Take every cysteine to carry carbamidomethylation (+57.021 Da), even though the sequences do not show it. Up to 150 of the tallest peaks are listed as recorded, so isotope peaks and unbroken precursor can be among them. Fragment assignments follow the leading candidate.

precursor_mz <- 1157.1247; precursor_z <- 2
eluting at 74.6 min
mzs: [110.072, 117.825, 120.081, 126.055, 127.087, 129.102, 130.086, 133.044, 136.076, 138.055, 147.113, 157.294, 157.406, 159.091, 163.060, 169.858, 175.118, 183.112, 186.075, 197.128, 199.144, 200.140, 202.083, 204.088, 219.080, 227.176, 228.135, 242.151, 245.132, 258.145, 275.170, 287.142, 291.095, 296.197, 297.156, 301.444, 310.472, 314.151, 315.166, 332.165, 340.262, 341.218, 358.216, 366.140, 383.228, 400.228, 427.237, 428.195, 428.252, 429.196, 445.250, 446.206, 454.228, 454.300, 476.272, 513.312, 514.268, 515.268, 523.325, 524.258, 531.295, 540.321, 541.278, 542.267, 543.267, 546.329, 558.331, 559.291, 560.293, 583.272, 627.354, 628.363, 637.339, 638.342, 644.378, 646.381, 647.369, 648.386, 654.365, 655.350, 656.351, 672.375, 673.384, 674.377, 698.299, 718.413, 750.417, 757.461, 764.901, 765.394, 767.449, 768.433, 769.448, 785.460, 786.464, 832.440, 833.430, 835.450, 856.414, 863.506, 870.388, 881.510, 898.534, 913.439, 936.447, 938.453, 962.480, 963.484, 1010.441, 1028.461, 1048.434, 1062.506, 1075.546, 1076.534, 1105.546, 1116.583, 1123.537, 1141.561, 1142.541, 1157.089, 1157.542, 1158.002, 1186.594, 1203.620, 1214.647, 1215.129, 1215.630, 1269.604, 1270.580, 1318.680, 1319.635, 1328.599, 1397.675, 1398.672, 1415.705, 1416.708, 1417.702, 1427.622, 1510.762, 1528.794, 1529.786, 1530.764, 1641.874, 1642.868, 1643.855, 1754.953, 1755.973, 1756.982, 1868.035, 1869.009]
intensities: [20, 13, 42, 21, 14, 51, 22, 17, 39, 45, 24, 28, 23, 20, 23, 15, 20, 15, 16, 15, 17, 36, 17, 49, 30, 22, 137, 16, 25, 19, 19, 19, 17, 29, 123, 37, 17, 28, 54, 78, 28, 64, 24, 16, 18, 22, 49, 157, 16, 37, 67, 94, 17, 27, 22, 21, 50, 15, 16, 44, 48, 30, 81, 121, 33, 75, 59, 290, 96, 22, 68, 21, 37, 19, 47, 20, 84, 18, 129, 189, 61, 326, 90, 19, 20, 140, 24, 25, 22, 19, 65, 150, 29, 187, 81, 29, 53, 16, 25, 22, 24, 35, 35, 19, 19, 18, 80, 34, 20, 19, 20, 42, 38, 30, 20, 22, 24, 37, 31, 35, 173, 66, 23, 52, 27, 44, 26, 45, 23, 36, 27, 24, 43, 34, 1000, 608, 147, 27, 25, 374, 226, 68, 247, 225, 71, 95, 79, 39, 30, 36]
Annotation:
| m/z | ion |
|---|---|
| 147.113 | y1 +K |
| 275.170 | y2 +Q |
| 546.329 | y5 +TGL |
| 647.369 | y6 +T |
| 718.413 | y7 +A |
| 833.430 | y8 +D |
| 962.480 | y9 +E |
| 1203.620 | y11 +QI |
| 1415.705 | y13 +PD |
| 1528.794 | y14 +L |
| 764.901 | y14++ |
| 1641.874 | y15 +I |
| 1754.953 | y16 +I |
| 1868.035 | y17 +L |
| 228.135 | b2 +NL |
| 315.166 | b3 +S |
| 446.206 | b4 +M |
| 559.291 | b5 +L |
| 672.375 | b6 +I |
| 785.460 | b7 +I |
| 898.534 | b8 +L |
| 129.102 | y1-H2O |
| 130.086 | y1-NH3 |
| 258.145 | y2-NH3 |
| 428.252 | y4-NH3 |
| 1186.594 | y11-NH3 |
| 1397.675 | y13-H2O |
| 1510.762 | y14-H2O |
| 297.156 | b3-H2O |
| 428.195 | b4-H2O |
| 541.278 | b5-H2O |
| 542.267 | b5-NH3 |
| 654.365 | b6-H2O |
| 655.350 | b6-NH3 |
| 767.449 | b7-H2O |
| 768.433 | b7-NH3 |
| 881.510 | b8-NH3 |
| 200.140 | a2 |
| 531.295 | a5 |
| 644.378 | a6 |
| 757.461 | a7 |
| 219.080 | internal SM |
| 227.176 | internal LI |
| 242.151 | internal QI |
| 245.132 | internal ML |
| 314.151 | internal LSM-H2O |
| 332.165 | internal LSM |
| 340.262 | internal LII |
| 358.216 | internal MLI |
| 429.196 | internal IEDA |
| 445.250 | internal LSML |
| 454.228 | internal LPDQ |
| 583.272 | internal PDQIE |
| 698.299 | internal PDQIED |
| 543.267 | b5-NH3 isotope |
| 560.293 | b5 isotope |
| 656.351 | b6-NH3 isotope |
| 673.384 | b6 isotope |
| 786.464 | b7 isotope |
| 963.484 | y9 isotope |
| 1398.672 | y13-H2O isotope |
| 1416.708 | y13 isotope |
| 1417.702 | y13 2nd isotope |
| 1529.786 | y14 isotope |
| 1642.868 | y15 isotope |
Sequence: NLSMLIILPDQIEDATTGLQK
Confidence in the match: 99%
Modifications: none | Formula: C101H173N25O34S | Monoisotopic mass: 2312.2297 Da | Mass error: +2.2 ppm | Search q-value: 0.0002 | Source protein: Serpin B6 (zgc:173729, A7MCE3) | Residues: 283-303 | Taxon: Danio rerio | Precursor neutral mass: 2312.235 Da

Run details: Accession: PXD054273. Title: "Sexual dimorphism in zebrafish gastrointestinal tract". Species of origin: Danio rerio. GI tract homogenized in 1% SDS with sonication; proteins run ~2 cm into 12% SDS-PAGE, in-gel reduction, alkylation and trypsin digestion; peptides extracted with formic acid/acetonitrile; label-free LC-MS/MS on Q Exactive HF. Recorded for this sample: material: gastrointestinal tract. Proteolysis: trypsin. MS instrument: Q Exactive HF | fragmentation: HCD.